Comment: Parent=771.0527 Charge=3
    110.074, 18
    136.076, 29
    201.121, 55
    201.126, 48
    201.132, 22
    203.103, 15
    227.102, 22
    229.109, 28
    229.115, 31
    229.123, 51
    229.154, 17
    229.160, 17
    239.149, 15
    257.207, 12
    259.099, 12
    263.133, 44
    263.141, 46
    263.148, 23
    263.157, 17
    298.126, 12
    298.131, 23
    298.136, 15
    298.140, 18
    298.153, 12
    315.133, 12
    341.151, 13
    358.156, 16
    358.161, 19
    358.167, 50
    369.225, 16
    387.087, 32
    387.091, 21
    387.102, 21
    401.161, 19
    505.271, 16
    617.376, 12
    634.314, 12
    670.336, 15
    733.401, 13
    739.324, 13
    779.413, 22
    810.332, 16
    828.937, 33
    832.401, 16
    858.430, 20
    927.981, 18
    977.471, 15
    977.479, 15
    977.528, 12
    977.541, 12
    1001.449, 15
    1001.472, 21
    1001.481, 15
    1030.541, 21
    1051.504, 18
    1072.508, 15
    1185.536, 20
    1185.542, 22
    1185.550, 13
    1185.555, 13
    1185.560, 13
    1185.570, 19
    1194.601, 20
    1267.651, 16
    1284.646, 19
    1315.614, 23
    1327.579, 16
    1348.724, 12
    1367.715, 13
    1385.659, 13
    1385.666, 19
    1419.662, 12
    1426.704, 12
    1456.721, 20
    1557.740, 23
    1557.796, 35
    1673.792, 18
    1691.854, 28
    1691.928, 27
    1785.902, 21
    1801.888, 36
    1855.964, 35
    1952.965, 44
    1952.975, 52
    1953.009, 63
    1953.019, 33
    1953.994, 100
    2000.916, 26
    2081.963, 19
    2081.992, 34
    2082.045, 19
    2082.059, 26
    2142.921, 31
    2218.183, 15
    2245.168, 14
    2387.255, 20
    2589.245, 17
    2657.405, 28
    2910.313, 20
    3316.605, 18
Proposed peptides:
- VEEPAEVTATVLASRDDHGAPF | 0.99
PTMs: none
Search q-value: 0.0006
From protein: Intercellular adhesion molecule 3 (ICAM3, P32942)
Measured neutral mass: 2310.136 Da
Explained peaks:
y_2 263.141
y_9 1001.449
y_10 1072.508
y_11 1185.560
y_12 1284.646
y_13 1385.666
y_14 1456.721
y_15 1557.740
y_15^2+ 779.413
y_16^2+ 828.937
y_17 1785.902
y_19 1953.994
y_19^2+ 977.479
b_2 229.115
b_3 358.161
y_12-NH3 1267.651
y_12-NH3^2+ 634.314
y_13-H2O 1367.715
a_2 201.121
int EPA 298.140
immonium H 110.074

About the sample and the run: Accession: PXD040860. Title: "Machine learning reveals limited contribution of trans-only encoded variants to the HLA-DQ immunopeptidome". Material from Homo sapiens was analysed. Sample details: run type: fraction series; strain: IHW09060; material: HLA-homozygous B lymphoblastoid cells; medium: RPMI with 15% fetal bovine serum and sodium pyruvate; extract: HLA-DQ-bound peptides (SPVL3 antibody affinity eluate); fraction: RP-HPLC fraction 24. The peptides were not produced by a protease digestion step. Acquired on TripleTOF 5600.